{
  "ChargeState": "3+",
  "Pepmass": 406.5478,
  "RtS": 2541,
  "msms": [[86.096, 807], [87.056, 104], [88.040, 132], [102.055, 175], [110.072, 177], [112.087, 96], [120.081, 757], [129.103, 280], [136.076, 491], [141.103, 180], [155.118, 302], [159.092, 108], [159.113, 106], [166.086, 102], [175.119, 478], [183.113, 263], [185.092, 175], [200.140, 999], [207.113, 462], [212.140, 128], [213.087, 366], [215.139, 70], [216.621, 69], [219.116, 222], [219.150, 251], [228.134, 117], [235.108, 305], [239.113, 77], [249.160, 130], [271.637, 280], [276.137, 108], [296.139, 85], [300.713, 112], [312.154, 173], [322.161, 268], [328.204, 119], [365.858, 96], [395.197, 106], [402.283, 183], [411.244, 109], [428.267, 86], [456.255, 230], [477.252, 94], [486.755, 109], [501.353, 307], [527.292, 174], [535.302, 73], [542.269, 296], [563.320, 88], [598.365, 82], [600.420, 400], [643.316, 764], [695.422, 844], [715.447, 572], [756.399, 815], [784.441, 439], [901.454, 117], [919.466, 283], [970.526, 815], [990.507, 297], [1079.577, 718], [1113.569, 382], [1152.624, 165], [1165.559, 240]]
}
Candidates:
- NIAYLTHTER (99%)
Mods: none | Elemental formula: C53H84N16O17 | Error: +1.3 ppm | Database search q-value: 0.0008 | Protein match: Tuftelin-interacting protein 11 (TFIP11, Q9UBB9) | Position in protein: 730-739 | Organism: Homo sapiens | Residues the ladder does not order: N1-I2, H7-E9
Ions assigned: 175.119 y1, 542.269 y4, 271.637 y4²⁺, 643.316 y5, 322.161 y5²⁺, 756.399 y6, 919.466 y7, 990.507 y8, 228.134 b2, 901.454 y7-H2O, 87.056 a1, 200.140 a2, 86.096 imm(L/I), 102.055 imm(E), 110.072 imm(H), 112.087 imm(R-NH3), 136.076 imm(Y)

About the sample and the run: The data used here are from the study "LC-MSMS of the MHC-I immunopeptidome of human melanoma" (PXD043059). Taxonomy: Homo sapiens. Experimental condition: extract: MHC class I immunoprecipitated peptides. Enzyme: none (no digestion step). Acquisition instrument: orbitrap.